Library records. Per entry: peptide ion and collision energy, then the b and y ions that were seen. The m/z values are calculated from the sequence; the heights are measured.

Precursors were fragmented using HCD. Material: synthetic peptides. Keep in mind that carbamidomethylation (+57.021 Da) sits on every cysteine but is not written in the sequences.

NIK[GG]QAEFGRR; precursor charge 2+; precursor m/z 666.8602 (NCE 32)
175.119 : 999 "y_1"
228.134 : 190 "b_2"
470.272 : 609 "b_3"
535.310 : 659 "y_4"
553.297 : 819 "y_8²⁺"
609.839 : 549 "y_9²⁺"
664.353 : 120 "y_5"
735.390 : 290 "y_6"
798.410 : 220 "b_6"
863.448 : 320 "y_7"
1105.586 : 250 "y_8"
1158.601 : 569 "b_9"

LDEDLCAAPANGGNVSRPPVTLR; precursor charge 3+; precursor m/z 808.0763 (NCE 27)
175.119 : 30 "y_1"
229.118 : 80 "b_2"
358.161 : 40 "b_3"
473.188 : 140 "b_4"
586.272 : 50 "b_5"
626.860 : 30 "y_12²⁺"
682.425 : 60 "y_6"
683.881 : 20 "y_13²⁺"
719.400 : 20 "y_14²⁺"
746.303 : 30 "b_6"
767.926 : 999 "y_15²⁺"
803.445 : 460 "y_16²⁺"
817.340 : 20 "b_7"
838.963 : 450 "y_17²⁺"
888.377 : 50 "b_8"
918.979 : 569 "y_18²⁺"
975.521 : 110 "y_19²⁺"
1033.034 : 100 "y_20²⁺"
1097.555 : 30 "y_21²⁺"
1155.069 : 20 "y_22²⁺"

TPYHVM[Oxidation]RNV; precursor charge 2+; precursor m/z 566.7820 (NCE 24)
199.108 : 100 "b_2"
362.171 : 110 "b_3"
386.200 : 280 "y_6²⁺"
388.230 : 60 "y_3"
467.732 : 999 "y_7²⁺"
499.230 : 170 "b_4"
508.243 : 210 "b_8²⁺"
516.258 : 460 "y_8²⁺"
598.298 : 90 "b_5"
634.334 : 230 "y_5"
771.393 : 340 "y_6"
934.456 : 180 "y_7"

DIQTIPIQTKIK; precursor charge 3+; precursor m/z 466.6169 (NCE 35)
147.113 : 333 "y_1"
229.118 : 272 "b_2"
260.197 : 212 "y_2"
357.177 : 61 "b_3"
388.292 : 91 "y_3"
414.271 : 999 "y_7²⁺"
458.225 : 61 "b_4"
470.813 : 61 "y_8²⁺"
489.340 : 212 "y_4"
617.398 : 363 "y_5"
730.482 : 151 "y_6"
827.535 : 818 "y_7"
940.619 : 61 "y_8"

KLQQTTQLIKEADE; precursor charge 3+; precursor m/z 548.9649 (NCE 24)
148.060 : 969 "y_1"
242.186 : 90 "b_2"
263.087 : 210 "y_2"
300.179 : 60 "b_5²⁺"
350.703 : 90 "b_6²⁺"
352.677 : 100 "y_6²⁺"
370.245 : 90 "b_3"
409.219 : 100 "y_7²⁺"
414.732 : 70 "b_7²⁺"
471.274 : 180 "b_8²⁺"
473.248 : 90 "y_8²⁺"
498.303 : 110 "b_4"
523.772 : 100 "y_9²⁺"
591.262 : 480 "y_5"
599.351 : 160 "b_5"
656.385 : 90 "b_11²⁺"
691.904 : 529 "b_12²⁺"
700.399 : 200 "b_6"
704.346 : 739 "y_6"
749.417 : 999 "b_13²⁺"
817.430 : 679 "y_7"
828.457 : 420 "b_7"
941.541 : 190 "b_8"
945.489 : 220 "y_8"

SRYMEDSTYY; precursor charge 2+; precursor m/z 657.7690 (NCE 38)
182.081 : 509 "y_1"
244.140 : 120 "b_2"
345.145 : 160 "y_2"
407.204 : 90 "b_3"
538.244 : 160 "b_4"
667.287 : 280 "b_5"
782.314 : 999 "b_6"
869.346 : 200 "b_7"
970.393 : 260 "b_8"
1133.457 : 40 "b_9"

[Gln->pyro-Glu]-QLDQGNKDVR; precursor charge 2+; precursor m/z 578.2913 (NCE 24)
175.119 : 30 "y_1"
274.187 : 999 "y_2"
389.214 : 30 "y_3"
408.720 : 180 "y_7²⁺"
466.233 : 30 "y_8²⁺"
468.209 : 10 "b_4"
517.309 : 10 "y_4"
525.230 : 10 "b_5"
688.374 : 40 "y_6"
882.395 : 669 "b_8"

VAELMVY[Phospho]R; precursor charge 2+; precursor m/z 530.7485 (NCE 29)
171.113 : 549 "b_2"
175.119 : 90 "y_1"
300.155 : 430 "b_3"
324.632 : 110 "y_4²⁺"
381.174 : 50 "y_5²⁺"
413.239 : 70 "b_4"
418.149 : 280 "y_2"
481.214 : 10 "y_7²⁺"
517.217 : 589 "y_3"
648.258 : 999 "y_4"
761.342 : 689 "y_5"
890.384 : 420 "y_6"
961.421 : 370 "y_7"